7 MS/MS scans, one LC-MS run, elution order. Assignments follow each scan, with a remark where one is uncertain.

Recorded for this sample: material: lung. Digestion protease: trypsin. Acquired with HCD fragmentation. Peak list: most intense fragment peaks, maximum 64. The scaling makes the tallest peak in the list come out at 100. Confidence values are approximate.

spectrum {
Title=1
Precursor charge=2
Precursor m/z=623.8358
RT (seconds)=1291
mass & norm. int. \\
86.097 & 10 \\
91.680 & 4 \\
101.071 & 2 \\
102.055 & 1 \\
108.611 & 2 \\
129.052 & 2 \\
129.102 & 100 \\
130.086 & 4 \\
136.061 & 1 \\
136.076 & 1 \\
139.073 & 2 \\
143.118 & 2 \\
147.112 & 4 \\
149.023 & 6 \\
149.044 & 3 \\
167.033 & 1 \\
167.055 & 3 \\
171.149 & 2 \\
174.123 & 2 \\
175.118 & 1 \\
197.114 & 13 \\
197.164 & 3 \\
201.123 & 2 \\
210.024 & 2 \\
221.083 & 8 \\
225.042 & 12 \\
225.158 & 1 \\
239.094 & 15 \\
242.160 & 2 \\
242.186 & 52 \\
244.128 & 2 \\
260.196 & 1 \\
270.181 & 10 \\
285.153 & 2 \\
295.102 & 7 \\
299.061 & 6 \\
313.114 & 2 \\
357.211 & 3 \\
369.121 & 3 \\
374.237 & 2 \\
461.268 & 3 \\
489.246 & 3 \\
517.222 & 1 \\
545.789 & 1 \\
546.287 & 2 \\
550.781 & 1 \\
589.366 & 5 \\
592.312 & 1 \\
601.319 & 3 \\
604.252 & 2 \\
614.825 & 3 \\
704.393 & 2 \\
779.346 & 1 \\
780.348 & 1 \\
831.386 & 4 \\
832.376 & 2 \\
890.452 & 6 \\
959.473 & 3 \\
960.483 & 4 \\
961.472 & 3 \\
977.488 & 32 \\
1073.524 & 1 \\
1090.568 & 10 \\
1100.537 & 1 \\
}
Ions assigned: 86.097 immonium L/I; 102.055 immonium E; 129.102 a(1); 130.086 y(1)-NH3; 147.112 y(1); 201.123 int LS; 242.186 a(2); 244.128 int DK; 260.196 y(2); 270.181 b(2); 357.211 b(3); 374.237 y(3); 461.268 y(4); 489.246 y(9)(2+); 545.789 y(10)(2+); 546.287 y(10)(2+) 13C; 550.781 b(10)(2+); 589.366 y(5); 614.825 parent-H2O(2+); 704.393 y(6); 890.452 y(8); 959.473 y(9)-H2O; 977.488 y(9); 1090.568 y(10)
Hits:
1. [Carbamidomethyl]-VLSGEDKSNIK (fairly confident)

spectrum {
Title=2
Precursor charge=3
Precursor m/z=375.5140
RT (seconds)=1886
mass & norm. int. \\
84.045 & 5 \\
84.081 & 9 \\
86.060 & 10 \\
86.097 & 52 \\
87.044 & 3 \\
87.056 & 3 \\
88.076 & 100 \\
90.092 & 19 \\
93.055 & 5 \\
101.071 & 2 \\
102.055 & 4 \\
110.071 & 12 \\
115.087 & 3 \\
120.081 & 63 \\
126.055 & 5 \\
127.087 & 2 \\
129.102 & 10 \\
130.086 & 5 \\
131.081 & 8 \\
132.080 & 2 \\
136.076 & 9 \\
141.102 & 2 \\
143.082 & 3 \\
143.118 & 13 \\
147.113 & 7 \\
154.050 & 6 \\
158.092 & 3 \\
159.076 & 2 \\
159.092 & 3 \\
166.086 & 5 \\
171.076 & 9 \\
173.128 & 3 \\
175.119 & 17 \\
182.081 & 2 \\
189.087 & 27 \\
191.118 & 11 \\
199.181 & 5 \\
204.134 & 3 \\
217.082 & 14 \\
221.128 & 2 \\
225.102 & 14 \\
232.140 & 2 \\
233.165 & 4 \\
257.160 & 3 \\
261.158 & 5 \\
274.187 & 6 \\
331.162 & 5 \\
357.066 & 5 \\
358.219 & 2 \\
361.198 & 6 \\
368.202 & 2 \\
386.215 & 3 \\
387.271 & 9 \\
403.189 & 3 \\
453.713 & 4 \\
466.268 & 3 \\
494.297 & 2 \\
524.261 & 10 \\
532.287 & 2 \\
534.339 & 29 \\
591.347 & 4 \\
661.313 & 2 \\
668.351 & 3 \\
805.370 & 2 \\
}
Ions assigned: 110.071 immonium H; 120.081 immonium F; 136.076 immonium Y; 158.092 y(1)-NH3; 159.092 immonium W; 175.119 y(1); 191.118 a(2); 331.162 y(4)(2+); 361.198 y(2); 403.189 y(6)(2+); 453.713 y(7)(2+); 524.261 y(3); 661.313 y(4); 805.370 y(6)
Hits:
1. AFTGSHYWR (fairly confident)
Peptide ends: one end was not made by the enzyme

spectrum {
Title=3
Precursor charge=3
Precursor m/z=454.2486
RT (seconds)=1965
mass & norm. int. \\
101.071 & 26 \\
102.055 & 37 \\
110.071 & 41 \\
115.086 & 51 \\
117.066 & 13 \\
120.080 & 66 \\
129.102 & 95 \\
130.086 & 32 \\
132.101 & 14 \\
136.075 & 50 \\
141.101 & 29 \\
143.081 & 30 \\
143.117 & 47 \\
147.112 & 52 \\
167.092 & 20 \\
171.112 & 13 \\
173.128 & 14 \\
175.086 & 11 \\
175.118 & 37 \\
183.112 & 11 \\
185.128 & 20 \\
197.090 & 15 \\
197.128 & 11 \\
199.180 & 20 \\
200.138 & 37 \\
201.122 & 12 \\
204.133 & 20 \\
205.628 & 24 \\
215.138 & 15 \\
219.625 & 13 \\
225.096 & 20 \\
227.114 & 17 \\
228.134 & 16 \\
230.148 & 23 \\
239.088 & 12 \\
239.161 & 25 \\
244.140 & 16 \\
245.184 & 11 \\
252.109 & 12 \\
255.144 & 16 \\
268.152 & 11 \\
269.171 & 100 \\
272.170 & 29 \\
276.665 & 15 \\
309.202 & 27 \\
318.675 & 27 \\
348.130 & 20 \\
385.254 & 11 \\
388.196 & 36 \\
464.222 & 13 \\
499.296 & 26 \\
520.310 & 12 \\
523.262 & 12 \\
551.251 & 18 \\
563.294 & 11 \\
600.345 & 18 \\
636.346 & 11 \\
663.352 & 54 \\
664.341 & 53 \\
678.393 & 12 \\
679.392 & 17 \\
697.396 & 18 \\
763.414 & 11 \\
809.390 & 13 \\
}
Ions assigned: 102.055 immonium E; 110.071 immonium H; 143.117 a(1); 171.112 b(1); 175.118 y(1); 252.109 int GHG; 255.144 y(2)-NH3; 272.170 y(2); 385.254 y(3); 499.296 y(4); 523.262 a(5); 551.251 b(5); 600.345 y(5); 636.346 a(6); 664.341 b(6); 679.392 y(6)-H2O; 697.396 y(6)
Hits:
1. [Carbamidomethyl]-LEGHGLPTNLPR (leaning)

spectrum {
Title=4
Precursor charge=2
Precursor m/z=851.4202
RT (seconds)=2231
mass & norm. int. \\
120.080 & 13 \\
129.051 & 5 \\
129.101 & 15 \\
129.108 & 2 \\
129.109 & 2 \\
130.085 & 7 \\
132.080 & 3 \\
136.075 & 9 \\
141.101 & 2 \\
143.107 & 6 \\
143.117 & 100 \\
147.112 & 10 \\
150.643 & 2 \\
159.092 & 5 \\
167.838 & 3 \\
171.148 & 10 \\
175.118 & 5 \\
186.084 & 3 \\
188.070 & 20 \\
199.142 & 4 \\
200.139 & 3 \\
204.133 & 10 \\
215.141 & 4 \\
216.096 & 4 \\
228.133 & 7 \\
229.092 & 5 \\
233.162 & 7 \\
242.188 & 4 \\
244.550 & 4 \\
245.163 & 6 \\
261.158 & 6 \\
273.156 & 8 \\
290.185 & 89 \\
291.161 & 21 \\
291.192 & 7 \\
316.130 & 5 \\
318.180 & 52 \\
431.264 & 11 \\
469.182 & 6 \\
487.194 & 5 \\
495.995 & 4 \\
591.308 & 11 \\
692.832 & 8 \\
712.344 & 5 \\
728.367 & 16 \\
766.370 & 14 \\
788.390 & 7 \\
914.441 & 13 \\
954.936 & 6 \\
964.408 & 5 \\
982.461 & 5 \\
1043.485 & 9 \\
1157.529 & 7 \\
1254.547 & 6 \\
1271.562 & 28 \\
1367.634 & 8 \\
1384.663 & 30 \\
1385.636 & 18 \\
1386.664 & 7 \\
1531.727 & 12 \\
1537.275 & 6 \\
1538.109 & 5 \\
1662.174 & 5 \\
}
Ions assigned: 120.080 immonium F; 129.101 y(1)-H2O; 130.085 y(1)-NH3; 143.117 a(1); 147.112 y(1); 159.092 immonium W; 200.139 int IN-CO; 204.133 y(2); 228.133 int IN; 229.092 int NN; 233.162 int FI-CO; 261.158 int FI; 273.156 y(3)-H2O; 290.185 a(2); 291.161 y(3); 316.130 int EW; 318.180 b(2); 431.264 b(3); 591.308 y(6); 692.832 y(12)(2+); 728.367 y(7); 766.370 y(13)(2+); 788.390 b(6); 914.441 y(8); 1043.485 y(9); 1157.529 y(10); 1254.547 y(11)-NH3; 1271.562 y(11); 1367.634 y(12)-NH3; 1384.663 y(12); 1531.727 y(13)
Hits:
1. [Carbamidomethyl]-IFINNEWHNSVSGK (fairly confident)

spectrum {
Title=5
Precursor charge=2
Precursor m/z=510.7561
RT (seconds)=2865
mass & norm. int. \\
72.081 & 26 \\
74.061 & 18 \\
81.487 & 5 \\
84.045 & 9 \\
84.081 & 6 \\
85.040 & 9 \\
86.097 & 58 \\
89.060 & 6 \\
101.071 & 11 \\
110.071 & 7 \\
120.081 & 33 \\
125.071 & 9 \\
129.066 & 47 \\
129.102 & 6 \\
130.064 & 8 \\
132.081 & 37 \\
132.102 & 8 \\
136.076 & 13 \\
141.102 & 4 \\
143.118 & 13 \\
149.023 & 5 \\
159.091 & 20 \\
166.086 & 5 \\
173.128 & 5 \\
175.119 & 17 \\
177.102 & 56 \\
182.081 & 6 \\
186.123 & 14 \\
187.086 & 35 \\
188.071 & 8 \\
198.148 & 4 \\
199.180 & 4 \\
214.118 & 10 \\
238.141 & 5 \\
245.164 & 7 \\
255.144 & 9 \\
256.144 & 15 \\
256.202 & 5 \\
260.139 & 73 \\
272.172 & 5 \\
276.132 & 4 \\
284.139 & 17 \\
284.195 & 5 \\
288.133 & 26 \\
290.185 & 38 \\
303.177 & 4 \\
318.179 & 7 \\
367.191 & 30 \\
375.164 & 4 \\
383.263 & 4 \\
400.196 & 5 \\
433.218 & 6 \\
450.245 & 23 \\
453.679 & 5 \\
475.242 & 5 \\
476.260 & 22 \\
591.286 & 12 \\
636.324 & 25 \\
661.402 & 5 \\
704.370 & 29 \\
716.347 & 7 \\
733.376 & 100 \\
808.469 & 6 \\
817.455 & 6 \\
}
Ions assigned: 74.061 a(1); 84.045 immonium Q-NH3; 101.071 immonium Q; 120.081 immonium F; 159.091 immonium W; 175.119 y(1); 260.139 a(2); 288.133 b(2); 303.177 y(2); 367.191 y(5)(2+); 433.218 y(3)-NH3; 450.245 y(3); 636.324 y(4); 716.347 y(5)-NH3; 733.376 y(5)
Hits:
1. TWPWFQR (confident)
Peptide ends: one end was not made by the enzyme

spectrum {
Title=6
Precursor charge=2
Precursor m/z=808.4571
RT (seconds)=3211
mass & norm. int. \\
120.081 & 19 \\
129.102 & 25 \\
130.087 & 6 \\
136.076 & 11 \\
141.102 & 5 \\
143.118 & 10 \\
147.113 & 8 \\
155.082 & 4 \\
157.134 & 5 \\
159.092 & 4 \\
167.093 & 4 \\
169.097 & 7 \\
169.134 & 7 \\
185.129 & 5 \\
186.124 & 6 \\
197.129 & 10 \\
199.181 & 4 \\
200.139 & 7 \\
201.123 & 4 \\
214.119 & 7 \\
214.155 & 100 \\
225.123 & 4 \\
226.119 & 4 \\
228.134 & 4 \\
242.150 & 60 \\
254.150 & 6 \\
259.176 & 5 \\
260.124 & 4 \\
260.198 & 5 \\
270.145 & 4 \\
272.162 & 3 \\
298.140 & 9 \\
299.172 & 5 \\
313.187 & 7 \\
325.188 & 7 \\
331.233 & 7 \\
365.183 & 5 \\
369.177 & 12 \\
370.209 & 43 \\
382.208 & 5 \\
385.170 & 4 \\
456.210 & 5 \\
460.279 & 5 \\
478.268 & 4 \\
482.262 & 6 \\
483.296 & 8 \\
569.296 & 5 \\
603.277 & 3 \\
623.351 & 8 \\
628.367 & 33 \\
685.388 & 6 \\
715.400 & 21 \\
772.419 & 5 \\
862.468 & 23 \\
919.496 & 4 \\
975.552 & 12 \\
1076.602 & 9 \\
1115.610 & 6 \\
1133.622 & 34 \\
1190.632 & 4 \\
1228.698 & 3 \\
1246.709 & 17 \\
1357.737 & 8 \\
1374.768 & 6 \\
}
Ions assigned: 120.081 immonium F; 129.102 y(1)-H2O; 130.087 y(1)-NH3; 141.102 int PA-CO; 147.113 y(1); 157.134 int AL-CO; 169.097 int PA; 185.129 int AL; 214.155 a(2); 242.150 b(2); 254.150 int LGT-H2O; 260.198 y(2); 272.162 int LGT; 298.140 int PAE; 299.172 int QLG; 331.233 y(3); 369.177 int PAEA; 370.209 b(3); 385.170 int SPAE; 460.279 y(4); 482.262 int PAEAL; 483.296 b(4); 623.351 b(6)-H2O; 628.367 y(6); 715.400 y(7); 862.468 y(8); 975.552 y(9); 1076.602 y(10); 1115.610 y(11)-H2O; 1133.622 y(11); 1228.698 y(12)-H2O; 1246.709 y(12); 1357.737 y(13)-NH3; 1374.768 y(13)
Hits:
1. [Carbamidomethyl]-ALQLGTLFSPAEALK (leaning)

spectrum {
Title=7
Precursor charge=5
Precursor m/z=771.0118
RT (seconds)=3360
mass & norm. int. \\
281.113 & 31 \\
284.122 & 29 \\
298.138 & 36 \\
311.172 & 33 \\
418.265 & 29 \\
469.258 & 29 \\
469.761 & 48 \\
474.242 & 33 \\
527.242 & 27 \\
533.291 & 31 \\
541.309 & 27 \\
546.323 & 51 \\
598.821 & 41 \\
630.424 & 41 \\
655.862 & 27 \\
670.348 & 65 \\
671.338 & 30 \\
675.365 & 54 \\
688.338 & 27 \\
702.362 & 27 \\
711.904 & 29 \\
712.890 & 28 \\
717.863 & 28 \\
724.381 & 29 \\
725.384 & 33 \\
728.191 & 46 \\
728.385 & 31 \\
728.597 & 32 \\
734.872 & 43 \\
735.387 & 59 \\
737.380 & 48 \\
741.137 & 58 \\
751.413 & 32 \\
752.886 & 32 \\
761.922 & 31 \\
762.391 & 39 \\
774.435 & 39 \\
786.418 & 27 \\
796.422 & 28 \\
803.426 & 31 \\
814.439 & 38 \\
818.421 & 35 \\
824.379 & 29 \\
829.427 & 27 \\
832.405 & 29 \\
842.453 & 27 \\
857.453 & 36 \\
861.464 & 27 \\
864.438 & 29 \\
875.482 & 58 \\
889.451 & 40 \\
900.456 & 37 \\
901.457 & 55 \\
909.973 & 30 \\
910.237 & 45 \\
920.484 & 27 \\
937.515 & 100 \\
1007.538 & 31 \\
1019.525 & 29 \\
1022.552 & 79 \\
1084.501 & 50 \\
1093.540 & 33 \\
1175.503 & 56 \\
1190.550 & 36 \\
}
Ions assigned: 469.258 y(9)(2+); 469.761 y(9)(2+) 13C; 533.291 y(5); 670.348 y(6); 734.872 y(14)(2+); 751.413 y(7)-H2O; 920.484 y(9)-NH3; 937.515 y(9)
Hits:
1. VDPVNFKLLSHC[Carbamidomethyl]LLVTLASHHPADFTPAVHASLDK as its M+1 isotope (tentative)